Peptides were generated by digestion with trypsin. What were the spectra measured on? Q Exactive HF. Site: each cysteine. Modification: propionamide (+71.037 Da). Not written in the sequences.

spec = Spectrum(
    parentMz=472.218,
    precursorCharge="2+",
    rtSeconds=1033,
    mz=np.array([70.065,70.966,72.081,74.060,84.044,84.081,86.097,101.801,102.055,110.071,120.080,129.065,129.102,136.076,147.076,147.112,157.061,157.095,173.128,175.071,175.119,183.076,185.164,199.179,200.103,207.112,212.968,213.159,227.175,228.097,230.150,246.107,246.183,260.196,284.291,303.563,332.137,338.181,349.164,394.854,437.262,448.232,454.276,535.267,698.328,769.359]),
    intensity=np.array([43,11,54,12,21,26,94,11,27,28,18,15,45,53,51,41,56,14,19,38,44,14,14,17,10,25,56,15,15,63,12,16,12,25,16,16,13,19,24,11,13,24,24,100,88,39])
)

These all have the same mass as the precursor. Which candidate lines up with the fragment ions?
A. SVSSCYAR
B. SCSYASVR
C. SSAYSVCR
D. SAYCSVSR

The answer is C.

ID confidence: secure
Ions assigned: y1 +R 175.119; y2 +C 349.164; y3 +V 448.232; y4 +S 535.267; y5 +Y 698.328; y6 +A 769.359; b2 +SS 175.071; b3 +A 246.107; y2-NH3 332.137; b2-H2O 157.061; b3-H2O 228.097; a2 147.076; imm. V 72.081; imm. Y 136.076